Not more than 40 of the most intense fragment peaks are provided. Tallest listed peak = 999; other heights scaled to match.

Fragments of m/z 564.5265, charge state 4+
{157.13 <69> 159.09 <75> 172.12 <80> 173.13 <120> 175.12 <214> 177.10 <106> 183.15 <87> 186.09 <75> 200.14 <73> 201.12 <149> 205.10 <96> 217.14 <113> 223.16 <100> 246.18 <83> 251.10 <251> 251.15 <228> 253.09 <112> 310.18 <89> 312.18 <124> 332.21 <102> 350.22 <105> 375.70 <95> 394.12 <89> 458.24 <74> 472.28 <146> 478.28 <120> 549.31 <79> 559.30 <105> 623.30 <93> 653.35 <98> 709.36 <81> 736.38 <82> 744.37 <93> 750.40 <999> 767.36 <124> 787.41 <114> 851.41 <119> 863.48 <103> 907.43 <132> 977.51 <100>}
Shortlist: {"HLVQAQYWHDPLNDDLYK": "highly likely, 90%"}
Elemental formula: C104H147N27O30; Theoretical neutral mass: 2254.0807 Da; Explained intensity: 19%; Backbone bonds with an ion: 6 of 17; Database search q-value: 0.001; Taxon: Dicentrarchus labrax; Neutral mass: 2254.077 Da
Marked peaks: y(2) = 310.18; y(6) = 767.36; b(2) = 251.15; b(3) = 350.22; b(4) = 478.28; b(5) = 549.31; b(3)-H2O = 332.21; a(2) = 223.16; immonium W = 159.09

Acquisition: The sample under study is from Dicentrarchus labrax. Sample details: material: liver; time: 85 days of feeding. Proteins were cut into peptides with trypsin. The mass spectrometer used for acquisition was Q Exactive.